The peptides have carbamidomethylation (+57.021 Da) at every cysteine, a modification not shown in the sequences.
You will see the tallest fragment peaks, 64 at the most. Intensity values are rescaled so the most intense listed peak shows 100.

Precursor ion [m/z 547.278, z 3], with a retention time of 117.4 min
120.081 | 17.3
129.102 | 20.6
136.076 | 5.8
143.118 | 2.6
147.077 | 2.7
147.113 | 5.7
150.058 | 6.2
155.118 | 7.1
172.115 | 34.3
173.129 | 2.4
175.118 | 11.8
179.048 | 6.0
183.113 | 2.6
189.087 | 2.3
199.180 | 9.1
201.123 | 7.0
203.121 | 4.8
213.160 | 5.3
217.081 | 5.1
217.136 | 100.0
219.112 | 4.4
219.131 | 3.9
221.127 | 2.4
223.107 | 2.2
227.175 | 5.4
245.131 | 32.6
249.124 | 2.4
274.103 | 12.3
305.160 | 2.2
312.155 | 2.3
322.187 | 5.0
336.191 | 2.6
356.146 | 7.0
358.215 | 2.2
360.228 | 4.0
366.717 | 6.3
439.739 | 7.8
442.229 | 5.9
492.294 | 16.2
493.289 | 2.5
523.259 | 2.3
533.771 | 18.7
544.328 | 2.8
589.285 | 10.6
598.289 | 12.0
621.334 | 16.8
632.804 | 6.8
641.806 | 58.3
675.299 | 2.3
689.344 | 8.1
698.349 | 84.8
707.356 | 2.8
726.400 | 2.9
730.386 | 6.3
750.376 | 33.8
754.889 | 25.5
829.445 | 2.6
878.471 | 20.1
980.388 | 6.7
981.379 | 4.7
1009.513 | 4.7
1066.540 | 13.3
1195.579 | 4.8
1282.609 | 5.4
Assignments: y1 +R (175.118), y2 +F (322.187), y4 +GL (492.294), y5 +E (621.334), y6 +E (750.376), y7 +K (878.471), y7²⁺ (439.739), y8 +M (1009.513), y9 +G (1066.540), y9²⁺ (533.771), y10 +E (1195.579), y10²⁺ (598.289), y11 +S (1282.609), y11²⁺ (641.806), y12²⁺ +L (698.349), y13²⁺ +L (754.889), b2 +ML (245.131), b3 +L (358.215), y2-NH3 (305.160), y10-H2O²⁺ (589.285), y11-H2O²⁺ (632.804), y12-H2O²⁺ (689.344), a2 (217.136), internal LS-CO (173.129), internal LS-H2O (183.113), internal SE-CO (189.087), internal LL-CO (199.180), internal LS (201.123), internal SE (217.081), internal LL (227.175), internal SEG (274.103), imm(F) (120.081)
Interpretation: MLLSEGMKEEGLFR [99%]
Formula: C71H118N18O22S2
Precursor neutral mass: 1638.812 Da

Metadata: The specimen is from Homo sapiens. Sample conditions: strain: K562; treatment: none (nuclear proteome); extract: nuclear extract, FASP digest; method: label-free, SAX fractionation; fraction: SAX pH 5. Fragmentation mode: HCD.